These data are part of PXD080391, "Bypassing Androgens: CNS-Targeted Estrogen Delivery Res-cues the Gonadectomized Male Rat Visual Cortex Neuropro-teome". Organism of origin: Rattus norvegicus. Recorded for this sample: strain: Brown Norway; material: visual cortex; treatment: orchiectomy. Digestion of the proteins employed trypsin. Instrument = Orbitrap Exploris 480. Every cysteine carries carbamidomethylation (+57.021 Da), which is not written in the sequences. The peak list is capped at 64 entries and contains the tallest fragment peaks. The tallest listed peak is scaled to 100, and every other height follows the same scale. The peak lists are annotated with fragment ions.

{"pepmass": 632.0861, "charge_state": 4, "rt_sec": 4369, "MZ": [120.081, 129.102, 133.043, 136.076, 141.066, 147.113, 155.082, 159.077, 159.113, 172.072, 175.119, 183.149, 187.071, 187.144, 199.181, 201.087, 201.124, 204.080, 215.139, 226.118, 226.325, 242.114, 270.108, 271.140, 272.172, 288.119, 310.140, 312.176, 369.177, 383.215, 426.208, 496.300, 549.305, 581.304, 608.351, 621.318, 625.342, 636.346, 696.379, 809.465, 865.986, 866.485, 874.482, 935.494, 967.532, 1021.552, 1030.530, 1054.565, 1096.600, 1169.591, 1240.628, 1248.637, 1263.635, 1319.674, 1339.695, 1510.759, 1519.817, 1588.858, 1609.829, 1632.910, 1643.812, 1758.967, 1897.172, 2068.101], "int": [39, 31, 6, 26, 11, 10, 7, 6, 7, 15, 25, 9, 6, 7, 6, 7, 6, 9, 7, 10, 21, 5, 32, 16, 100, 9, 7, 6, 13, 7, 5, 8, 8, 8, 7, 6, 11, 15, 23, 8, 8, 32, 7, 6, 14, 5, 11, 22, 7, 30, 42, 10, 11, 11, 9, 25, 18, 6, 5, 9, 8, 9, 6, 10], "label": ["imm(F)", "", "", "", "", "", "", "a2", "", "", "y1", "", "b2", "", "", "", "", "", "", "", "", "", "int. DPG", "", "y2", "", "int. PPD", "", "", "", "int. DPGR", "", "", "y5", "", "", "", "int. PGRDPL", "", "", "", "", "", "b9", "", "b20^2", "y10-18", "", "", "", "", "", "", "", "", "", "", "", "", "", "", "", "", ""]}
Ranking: {"ADPGRDPLLAFAPRPAELGPPDPR": "90%"}
PTMs: none | Formula: C113H177N33O33 | Theoretical neutral mass: 2524.3187 Da | Intensity explained: 30% | Residues whose order the peaks leave open: A1-D2, P3-L9, A10-G19, P21-D22